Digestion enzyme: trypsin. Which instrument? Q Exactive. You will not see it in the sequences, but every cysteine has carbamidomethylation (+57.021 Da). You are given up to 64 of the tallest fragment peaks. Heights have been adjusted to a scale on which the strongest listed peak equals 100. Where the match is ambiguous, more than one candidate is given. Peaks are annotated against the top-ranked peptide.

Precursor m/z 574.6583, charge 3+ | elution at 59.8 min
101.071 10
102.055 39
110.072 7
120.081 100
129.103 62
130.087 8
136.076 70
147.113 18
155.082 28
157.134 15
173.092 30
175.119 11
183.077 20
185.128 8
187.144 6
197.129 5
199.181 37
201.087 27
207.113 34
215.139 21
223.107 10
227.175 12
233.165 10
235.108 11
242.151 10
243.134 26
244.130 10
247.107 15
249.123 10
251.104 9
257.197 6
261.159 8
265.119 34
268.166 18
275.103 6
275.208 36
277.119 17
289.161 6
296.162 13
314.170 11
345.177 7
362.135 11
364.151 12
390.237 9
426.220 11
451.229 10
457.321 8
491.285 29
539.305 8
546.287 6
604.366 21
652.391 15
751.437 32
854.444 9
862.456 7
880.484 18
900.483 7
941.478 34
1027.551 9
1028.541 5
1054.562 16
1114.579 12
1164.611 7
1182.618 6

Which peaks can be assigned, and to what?
175.119 [y1 +R], 289.161 [y2 +N], 426.220 [y3 +H], 539.305 [y4 +L], 652.391 [y5 +I], 854.444 [y7 +SD], 941.478 [y8 +S], 1054.562 [y9 +L], 1182.618 [y10 +Q], 227.175 [b2 +II], 1164.611 [y10-H2O], 199.181 [a2], 101.071 [immonium Q], 102.055 [immonium E], 110.072 [immonium H]

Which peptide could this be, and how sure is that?
IIEAIQLSSDILHNR
Posterior probability: 99%
Looks chimeric with: EAIEYSFEFLTDKK, charge 3, m/z 573.96; its peaks: 147.113 [y1], 201.087 [b2], 275.208 [y2], 314.170 [b3], 390.237 [y3], 491.285 [y4], 604.366 [y5], 751.437 [y6], 1114.579 [y9]